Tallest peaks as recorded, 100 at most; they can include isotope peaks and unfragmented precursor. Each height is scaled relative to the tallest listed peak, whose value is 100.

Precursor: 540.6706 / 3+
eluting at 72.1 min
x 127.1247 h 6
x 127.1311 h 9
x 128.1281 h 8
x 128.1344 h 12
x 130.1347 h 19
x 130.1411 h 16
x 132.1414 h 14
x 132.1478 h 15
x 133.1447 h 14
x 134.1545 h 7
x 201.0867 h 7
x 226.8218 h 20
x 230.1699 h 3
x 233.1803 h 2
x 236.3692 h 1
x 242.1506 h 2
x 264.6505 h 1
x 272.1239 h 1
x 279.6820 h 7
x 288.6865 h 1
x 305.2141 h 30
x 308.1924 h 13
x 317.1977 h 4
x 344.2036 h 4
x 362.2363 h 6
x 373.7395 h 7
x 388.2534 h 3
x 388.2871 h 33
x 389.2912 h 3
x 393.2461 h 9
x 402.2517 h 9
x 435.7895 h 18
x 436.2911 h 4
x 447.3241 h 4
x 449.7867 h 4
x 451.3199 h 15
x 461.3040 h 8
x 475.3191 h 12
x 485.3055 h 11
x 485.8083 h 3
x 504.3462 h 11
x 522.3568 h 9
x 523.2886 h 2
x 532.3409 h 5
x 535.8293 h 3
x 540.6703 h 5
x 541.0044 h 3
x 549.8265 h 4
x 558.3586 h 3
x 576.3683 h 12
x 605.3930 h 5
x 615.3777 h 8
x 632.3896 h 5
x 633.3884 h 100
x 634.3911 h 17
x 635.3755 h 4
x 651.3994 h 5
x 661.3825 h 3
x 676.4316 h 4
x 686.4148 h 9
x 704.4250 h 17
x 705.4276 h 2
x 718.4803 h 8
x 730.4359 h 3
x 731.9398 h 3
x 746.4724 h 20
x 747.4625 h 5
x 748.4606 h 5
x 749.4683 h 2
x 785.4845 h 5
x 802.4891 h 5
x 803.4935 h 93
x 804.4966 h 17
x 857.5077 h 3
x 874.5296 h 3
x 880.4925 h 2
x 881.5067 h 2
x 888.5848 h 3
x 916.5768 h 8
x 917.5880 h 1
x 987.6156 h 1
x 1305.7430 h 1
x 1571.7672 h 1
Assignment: no peptide assigned

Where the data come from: Peptides were produced with trypsin as the protease. Note that the instrument was Orbitrap Fusion Lumos.